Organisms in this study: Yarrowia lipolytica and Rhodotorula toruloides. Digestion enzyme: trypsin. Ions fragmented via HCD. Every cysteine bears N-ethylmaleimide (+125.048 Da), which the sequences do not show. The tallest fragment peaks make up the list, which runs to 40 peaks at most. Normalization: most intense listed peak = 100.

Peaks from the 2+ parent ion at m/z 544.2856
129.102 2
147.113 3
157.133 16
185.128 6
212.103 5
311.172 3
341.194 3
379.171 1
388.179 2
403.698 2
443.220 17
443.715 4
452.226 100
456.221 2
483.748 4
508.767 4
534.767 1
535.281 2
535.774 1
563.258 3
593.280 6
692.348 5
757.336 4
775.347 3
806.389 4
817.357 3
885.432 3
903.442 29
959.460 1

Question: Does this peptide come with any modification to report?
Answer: None.

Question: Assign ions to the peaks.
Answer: 147.113: y1 | 341.194: y3 | 456.221: y4 | 593.280: y5 | 692.348: y6 | 806.389: y7 | 403.698: y7++ | 903.442: y8 | 452.226: y8++ | 508.767: y9++ | 185.128: b2 | 129.102: y1-H2O | 885.432: y8-H2O | 443.220: y8-H2O++ | 443.715: y8-NH3++ | 157.133: a2 | 535.281: p-H2O++ | 535.774: p-NH3++ | 212.103: internal-PN | 311.172: internal-PNV | 563.258: internal-PNVHD

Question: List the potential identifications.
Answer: ALPNVHDGHK
P(correct): 0.99

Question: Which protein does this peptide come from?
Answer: Xanthine phosphoribosyltransferase 1 (AAT19DRAFT_12445, A0A2T0AG99, Rhodotorula toruloides), residues 6 to 15; it is shared, with other genes numbering 1.

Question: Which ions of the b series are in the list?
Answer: b2.